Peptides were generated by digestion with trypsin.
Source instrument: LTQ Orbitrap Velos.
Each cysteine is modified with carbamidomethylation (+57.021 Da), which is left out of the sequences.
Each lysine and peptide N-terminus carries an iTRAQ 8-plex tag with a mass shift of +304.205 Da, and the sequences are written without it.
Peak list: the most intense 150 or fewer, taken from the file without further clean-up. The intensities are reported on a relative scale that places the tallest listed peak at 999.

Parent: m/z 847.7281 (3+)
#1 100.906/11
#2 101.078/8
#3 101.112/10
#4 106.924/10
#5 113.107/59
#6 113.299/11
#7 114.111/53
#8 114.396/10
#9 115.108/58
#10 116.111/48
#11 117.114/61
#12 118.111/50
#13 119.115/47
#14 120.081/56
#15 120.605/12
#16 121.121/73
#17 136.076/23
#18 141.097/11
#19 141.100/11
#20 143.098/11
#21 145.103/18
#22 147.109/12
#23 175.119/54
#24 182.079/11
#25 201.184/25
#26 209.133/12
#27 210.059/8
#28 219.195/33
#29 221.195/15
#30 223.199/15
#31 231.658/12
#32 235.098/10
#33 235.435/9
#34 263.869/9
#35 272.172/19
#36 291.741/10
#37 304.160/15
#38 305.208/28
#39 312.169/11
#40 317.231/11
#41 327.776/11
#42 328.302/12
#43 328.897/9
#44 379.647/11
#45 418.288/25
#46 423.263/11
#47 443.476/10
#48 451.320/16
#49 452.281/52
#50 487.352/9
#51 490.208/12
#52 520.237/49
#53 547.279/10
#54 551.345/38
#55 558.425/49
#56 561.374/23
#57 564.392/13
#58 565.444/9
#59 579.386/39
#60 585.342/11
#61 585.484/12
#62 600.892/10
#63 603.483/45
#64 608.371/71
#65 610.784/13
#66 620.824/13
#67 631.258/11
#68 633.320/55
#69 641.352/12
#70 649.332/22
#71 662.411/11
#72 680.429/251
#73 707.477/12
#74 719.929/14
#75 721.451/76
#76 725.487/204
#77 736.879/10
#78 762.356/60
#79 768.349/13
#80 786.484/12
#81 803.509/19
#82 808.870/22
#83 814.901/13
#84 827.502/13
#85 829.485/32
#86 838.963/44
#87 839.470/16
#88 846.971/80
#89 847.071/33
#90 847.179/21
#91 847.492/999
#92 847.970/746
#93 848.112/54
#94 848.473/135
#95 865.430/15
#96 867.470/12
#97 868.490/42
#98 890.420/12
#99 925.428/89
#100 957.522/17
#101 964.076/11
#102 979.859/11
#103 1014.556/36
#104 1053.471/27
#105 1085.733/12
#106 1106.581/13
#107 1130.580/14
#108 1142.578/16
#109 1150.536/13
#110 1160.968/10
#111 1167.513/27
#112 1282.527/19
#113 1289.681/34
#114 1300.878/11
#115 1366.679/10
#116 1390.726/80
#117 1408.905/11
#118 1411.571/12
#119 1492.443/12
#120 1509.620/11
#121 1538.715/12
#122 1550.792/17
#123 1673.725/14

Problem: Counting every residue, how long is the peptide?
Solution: Its length is 18 residues.

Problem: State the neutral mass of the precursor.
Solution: 2540.162 Da, from (m/z − 1.00728) × 3.

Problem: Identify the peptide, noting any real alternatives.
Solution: FVGLM(ox)FDEDNQYELSEER (0.99)

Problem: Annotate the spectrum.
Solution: 113.107 tag reporter, 114.111 tag reporter, 115.108 tag reporter, 116.111 tag reporter, 117.114 tag reporter, 118.111 tag reporter, 119.115 tag reporter, 121.121 tag reporter, 136.076 immonium Y, 175.119 y1, 304.160 y2, 452.281 b1, 520.237 y4, 551.345 b2, 608.371 b3, 633.320 y5, 721.451 b4, 762.356 y6, 868.490 b5, 925.428 y7, 1053.471 y8, 1130.580 b7, 1167.513 y9, 1282.527 y10, 1411.571 y11, 1509.620 y12-NH3, 1673.725 y13

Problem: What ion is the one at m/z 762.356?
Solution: Identity of m/z 762.356: y6 - the last 6 residues (ELSEER), charge 1+.